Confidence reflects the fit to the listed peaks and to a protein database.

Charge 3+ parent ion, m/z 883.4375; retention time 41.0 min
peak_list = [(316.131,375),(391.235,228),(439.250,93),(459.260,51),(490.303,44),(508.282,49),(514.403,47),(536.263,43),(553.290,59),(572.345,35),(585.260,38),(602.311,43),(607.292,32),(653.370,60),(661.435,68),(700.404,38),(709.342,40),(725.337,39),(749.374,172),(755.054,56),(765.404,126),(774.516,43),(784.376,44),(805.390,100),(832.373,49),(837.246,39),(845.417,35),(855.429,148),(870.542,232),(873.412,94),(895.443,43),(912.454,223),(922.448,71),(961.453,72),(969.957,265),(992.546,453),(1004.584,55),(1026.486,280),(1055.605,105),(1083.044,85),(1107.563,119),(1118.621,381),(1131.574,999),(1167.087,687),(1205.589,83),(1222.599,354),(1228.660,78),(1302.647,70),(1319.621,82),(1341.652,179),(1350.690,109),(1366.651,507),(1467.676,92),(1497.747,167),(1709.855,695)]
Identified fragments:
391.235	y3
490.303	y4
653.370	y5
992.546	y8
1107.563	y9
1222.599	y10
1350.690	y11
1497.747	y12
749.374	y12^2+
1709.855	y14
855.429	y14^2+
912.454	y15^2+
969.957	y16^2+
1026.486	y17^2+
1083.044	y18^2+
1131.574	y19^2+
1167.087	y20^2+
316.131	b2
439.250	y7-H2O^2+
1205.589	y10-NH3
961.453	y16-NH3^2+
922.448	b8-NH3
Putative peptide: WEAPLIDNPDFKDDPELYVFPK (50%); else WEAPLIDNPDFKDDPEIYVFPK (50%)
The sequence fits with Ile and with Leu.
Neutral mass: 2647.291 Da

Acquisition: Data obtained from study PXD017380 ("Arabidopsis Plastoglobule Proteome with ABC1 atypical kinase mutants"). In terms of species, the sample is from Arabidopsis thaliana. The protein sample was treated with trypsin for digestion. Measured on Q Exactive.